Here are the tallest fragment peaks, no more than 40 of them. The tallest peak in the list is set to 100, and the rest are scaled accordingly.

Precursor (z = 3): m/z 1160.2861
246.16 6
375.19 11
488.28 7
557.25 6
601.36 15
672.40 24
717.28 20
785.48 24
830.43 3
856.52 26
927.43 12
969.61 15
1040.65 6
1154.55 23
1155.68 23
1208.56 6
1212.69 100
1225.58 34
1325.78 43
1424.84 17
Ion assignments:
246.16	y2
375.19	y3
488.28	y4
601.36	y5
672.40	y6
785.48	y7
856.52	y8
969.61	y9
1040.65	y10
1155.68	y11
1212.69	y12
1325.78	y13
1424.84	y14
557.25	b5
717.28	b6
927.43	b8
1154.55	b10
1225.58	b11
1208.56	b11-NH3
Candidate: VEQEAC(+57.02)PLNLAPTSSTTAALVLGDALAIALLEAR 99%
Formula: C151H256N40O51S
Share of listed intensity explained: 99%
Cleavages seen: 18 of 33
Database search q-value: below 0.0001
Protein match: Arabinose 5-phosphate isomerase (kdsD, Q88P95)
Position in protein: 144-177
Taxon: Pseudomonas putida
Measured neutral mass: 3477.836 Da
Order taken from the database: V1-A5, P7-L8, N9-L10, P12-L20, A33-R34

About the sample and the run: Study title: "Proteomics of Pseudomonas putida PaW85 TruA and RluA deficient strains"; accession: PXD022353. Organism of origin: Pseudomonas putida KT2440. Sample conditions: strain: PaW85 (KT2440 isogenic); material: whole cells; genotype: rluA deletion; medium: M9 glucose + casamino acids; time: mid-log phase. Proteins were proteolysed with trypsin. MS used: LTQ Orbitrap XL.